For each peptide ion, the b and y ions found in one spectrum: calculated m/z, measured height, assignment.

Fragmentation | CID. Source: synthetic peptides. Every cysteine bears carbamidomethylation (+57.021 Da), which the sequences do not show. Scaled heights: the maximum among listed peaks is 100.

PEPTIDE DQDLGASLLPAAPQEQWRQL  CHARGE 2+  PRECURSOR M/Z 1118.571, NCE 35
359.1198,1 (b_3)
416.2616,1 (y_3)
472.2038,1 (b_4)
529.2253,1 (b_5)
600.2624,2 (b_6)
602.3409,2 (y_4)
662.3439,1 (y_11++)
687.2944,1 (b_7)
718.8859,1 (y_12++)
730.3995,2 (y_5)
775.4279,1 (y_13++)
800.3785,6 (b_8)
818.9439,1 (y_14++)
854.4625,1 (y_15++)
859.4421,2 (y_6)
882.9732,1 (y_16++)
913.4625,31 (b_9)
939.5153,3 (y_17++)
987.5007,2 (y_7)
988.9949,1 (b_18++)
997.0287,1 (y_18++)
1010.5153,1 (b_10)
1053.0242,4 (b_19++)
1061.0580,1 (y_19++)
1081.5524,5 (b_11)
1084.5535,32 (y_8)
1152.5895,8 (b_12)
1155.5906,13 (y_9)
1226.6277,1 (y_10)
1249.6423,1 (b_13)
1323.6804,100 (y_11)
1377.7009,1 (b_14)
1436.7645,15 (y_12)
1506.7434,1 (b_15)
1549.8485,3 (y_13)
1634.8020,1 (b_16)
1636.8806,4 (y_14)
1707.9177,1 (y_15)
1764.9391,1 (y_16)
1820.8813,1 (b_17)
1878.0232,1 (y_17)
1976.9824,1 (b_18)
1993.0502,1 (y_18)

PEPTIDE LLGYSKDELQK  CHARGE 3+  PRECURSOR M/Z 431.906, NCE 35
147.1128,1 (y_1)
227.1754,9 (b_2)
275.1714,1 (y_2)
284.1969,1 (b_3)
331.6972,1 (b_6++)
380.7136,1 (y_6++)
388.2554,1 (y_3)
389.2107,1 (b_7++)
424.2296,1 (y_7++)
447.2602,1 (b_4)
453.7320,1 (b_8++)
505.7613,1 (y_8++)
510.2740,1 (b_9++)
517.2980,1 (y_4)
534.2720,100 (y_9++)
534.2922,100 (b_5)
574.3033,1 (b_10++)
590.8140,9 (y_10++)
632.3250,1 (y_5)
662.3872,1 (b_6)
760.4199,1 (y_6)
777.4141,1 (b_7)
847.4520,1 (y_7)
906.4567,1 (b_8)
1019.5408,1 (b_9)

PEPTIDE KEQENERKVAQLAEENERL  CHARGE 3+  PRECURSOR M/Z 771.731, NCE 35
258.1266,4 (b_4++)
258.1448,4 (b_2)
266.1479,1 (y_4++)
288.2030,10 (y_2)
315.1481,1 (b_5++)
330.6692,1 (y_5++)
386.2034,2 (b_3)
395.1905,1 (y_6++)
417.2456,4 (y_3)
457.7200,3 (b_7++)
487.2511,1 (y_8++)
515.2460,5 (b_4)
521.7675,9 (b_8++)
531.2885,23 (y_4)
551.2804,2 (y_9++)
571.3016,21 (b_9++)
586.7990,1 (y_10++)
606.8202,15 (b_10++)
629.2889,2 (b_5)
636.3331,2 (y_11++)
660.3311,35 (y_5)
670.8495,25 (b_11++)
758.3315,5 (b_6)
762.9101,8 (b_13++)
778.4312,30 (y_13++)
789.3737,52 (y_6)
827.4314,37 (b_14++)
842.9525,8 (y_14++)
860.4108,100 (y_7)
891.9527,21 (b_15++)
899.9739,55 (y_15++)
914.4326,8 (b_7)
948.9741,10 (b_16++)
964.4952,40 (y_16++)
973.4949,50 (y_8)
1013.4954,29 (b_17++)
1028.5245,100 (y_17++)
1042.5276,4 (b_8)
1091.5460,1 (b_18++)
1093.0458,87 (y_18++)
1101.5535,17 (y_9)
1141.5961,4 (b_9)
1172.5906,33 (y_10)
1212.6332,6 (b_10)
1271.6591,6 (y_11)
1340.6917,1 (b_11)
1399.7540,3 (y_12)
1453.7758,1 (b_12)
1524.8129,1 (b_13)
1653.8555,1 (b_14)
1684.8977,1 (y_14)
1798.9406,1 (y_15)

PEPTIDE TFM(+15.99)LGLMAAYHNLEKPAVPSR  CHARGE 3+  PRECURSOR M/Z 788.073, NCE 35
249.1234,3 (b_2)
262.1510,1 (y_2)
359.2037,6 (y_3)
377.7321,4 (y_7++)
396.1588,4 (b_3)
442.2534,1 (y_8++)
458.2722,1 (y_4)
498.7955,4 (y_9++)
509.2428,3 (b_4)
529.3093,3 (y_5)
555.8170,6 (y_10++)
566.2643,3 (b_5)
624.3464,12 (y_11++)
626.3621,31 (y_6)
679.3484,4 (b_6)
705.8781,35 (y_12++)
740.3598,6 (b_13++)
741.3966,14 (y_13++)
754.4570,11 (y_7)
776.9152,34 (y_14++)
804.8811,4 (b_14++)
810.3889,3 (b_7)
868.9286,5 (b_15++)
881.4260,13 (b_8)
883.4996,6 (y_8)
898.9774,10 (y_16++)
917.4550,3 (b_16++)
927.4882,100 (y_17++)
952.4631,22 (b_9)
984.0302,10 (y_18++)
996.5837,3 (y_9)
1002.5077,4 (b_18++)
1094.5502,2 (b_20++)
1110.6266,1 (y_10)
1115.5264,2 (b_10)
1247.6855,2 (y_11)
1252.5853,3 (b_11)
1410.7488,1 (y_12)
1479.7123,1 (b_13)
1481.7859,1 (y_13)
1608.7549,3 (b_14)
1736.8499,1 (b_15)

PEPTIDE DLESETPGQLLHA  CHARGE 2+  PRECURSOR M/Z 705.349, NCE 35
227.1139,3 (y_2)
229.1183,4 (b_2)
340.1979,3 (y_3)
358.1609,8 (b_3)
368.2110,1 (y_7++)
418.7349,1 (y_8++)
445.1929,4 (b_4)
453.2820,12 (y_4)
483.2562,1 (y_9++)
574.2355,11 (b_5)
581.3406,2 (y_5)
591.2935,7 (y_11++)
638.3621,5 (y_6)
647.8355,3 (y_12++)
660.8251,6 (b_12++)
675.2832,46 (b_6)
735.4148,100 (y_7)
772.3359,1 (b_7)
829.3574,1 (b_8)
836.4625,48 (y_8)
957.4160,10 (b_9)
965.5051,8 (y_9)
1052.5371,22 (y_10)
1070.5000,3 (b_10)
1181.5797,3 (y_11)
1183.5841,5 (b_11)
1320.6431,1 (b_12)

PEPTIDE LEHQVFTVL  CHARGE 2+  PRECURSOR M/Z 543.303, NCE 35
231.1703,10 (y_2)
243.1339,1 (b_2)
332.2180,5 (y_3)
380.1928,2 (b_3)
428.2216,7 (b_7++)
477.7558,100 (b_8++)
479.2864,12 (y_4)
486.7611,1 (y_8++)
508.2514,2 (b_4)
578.3548,1 (y_5)
607.3198,14 (b_5)
706.4134,2 (y_6)
754.3882,17 (b_6)
843.4723,1 (y_7)
855.4359,25 (b_7)
954.5043,16 (b_8)
972.5149,1 (y_8)

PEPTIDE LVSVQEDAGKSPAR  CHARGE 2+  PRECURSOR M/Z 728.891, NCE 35
213.1598,3 (b_2)
246.1561,2 (y_2)
300.1918,6 (b_3)
343.2088,17 (y_3)
399.2602,12 (b_4)
401.2143,4 (y_8++)
430.2408,38 (y_4)
514.2745,2 (b_10++)
527.3188,5 (b_5)
558.3358,10 (y_5)
579.2991,20 (y_11++)
606.3170,3 (b_12++)
615.3573,28 (y_6)
622.8151,100 (y_12++)
656.3614,6 (b_6)
672.3493,11 (y_13++)
686.3944,37 (y_7)
771.3883,9 (b_7)
801.4213,26 (y_8)
842.4254,4 (b_8)
899.4469,4 (b_9)
930.4639,33 (y_9)
1027.5419,10 (b_10)
1058.5225,32 (y_10)
1114.5739,11 (b_11)
1157.5909,5 (y_11)
1211.6266,2 (b_12)
1244.6229,13 (y_12)
1282.6637,4 (b_13)
1343.6914,1 (y_13)

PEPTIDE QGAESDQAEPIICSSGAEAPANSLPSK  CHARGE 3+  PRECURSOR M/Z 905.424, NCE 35
257.1244,1 (b_3)
266.1605,1 (y_5++)
323.1819,2 (y_6++)
331.1976,39 (y_3)
386.1670,3 (b_4)
407.2269,4 (y_8++)
444.2816,9 (y_4)
473.1991,2 (b_5)
507.2667,3 (y_10++)
531.3137,11 (y_5)
571.2960,9 (y_12++)
588.2260,5 (b_6)
645.3566,11 (y_6)
658.3281,11 (y_14++)
716.2845,8 (b_7)
716.3937,8 (y_7)
738.3434,14 (y_15++)
787.3217,17 (b_8)
813.4465,100 (y_8)
851.4274,20 (y_17++)
884.4836,85 (y_9)
899.9538,4 (y_18++)
916.3643,75 (b_9)
964.4751,6 (y_19++)
999.9937,6 (y_20++)
1013.4171,30 (b_10)
1013.5262,30 (y_10)
1084.5634,16 (y_11)
1121.5365,9 (y_22++)
1126.5011,39 (b_11)
1141.5848,12 (y_12)
1228.6168,7 (y_13)
1229.5737,8 (y_24++)
1239.5852,35 (b_12)
1265.0923,3 (y_25++)
1293.6030,6 (y_26++)
1315.6488,2 (y_14)
1399.6158,8 (b_13)
1475.6794,4 (y_15)
1486.6478,3 (b_14)
1573.6799,1 (b_15)
1588.7635,1 (y_16)
1630.7013,1 (b_16)
1701.7384,1 (b_17)
1701.8477,1 (y_17)
1830.7810,2 (b_18)
1901.8181,8 (b_19)

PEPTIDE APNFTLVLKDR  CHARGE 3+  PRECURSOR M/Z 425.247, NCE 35
169.0972,7 (b_2)
175.1190,9 (y_1)
209.6241,1 (y_3++)
266.1661,2 (y_4++)
283.1401,1 (b_3)
290.1459,2 (y_2)
315.7003,3 (y_5++)
372.2423,3 (y_6++)
418.2408,3 (y_3)
422.7662,1 (y_7++)
430.2085,1 (b_4)
496.3004,22 (y_8++)
531.2562,7 (b_5)
531.3250,7 (y_4)
550.3110,15 (b_10++)
553.3218,100 (y_9++)
601.8482,27 (y_10++)
630.3933,3 (y_5)
644.3402,2 (b_6)
743.4086,2 (b_7)
743.4774,2 (y_6)
844.5251,1 (y_7)
856.4927,1 (b_8)
984.5877,1 (b_9)
991.5935,1 (y_8)
1099.6146,1 (b_10)

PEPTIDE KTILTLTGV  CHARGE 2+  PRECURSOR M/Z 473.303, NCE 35
175.1077,28 (y_2)
230.1499,8 (b_2)
276.1554,47 (y_3)
279.1865,1 (b_5++)
335.7285,1 (b_6++)
343.2340,21 (b_3)
386.2524,5 (b_7++)
389.2395,98 (y_4)
414.7631,17 (b_8++)
456.3181,100 (b_4)
490.2871,71 (y_5)
557.3657,98 (b_5)
603.3712,24 (y_6)
670.4498,62 (b_6)
716.4553,9 (y_7)
771.4974,84 (b_7)
817.5029,1 (y_8)
828.5189,33 (b_8)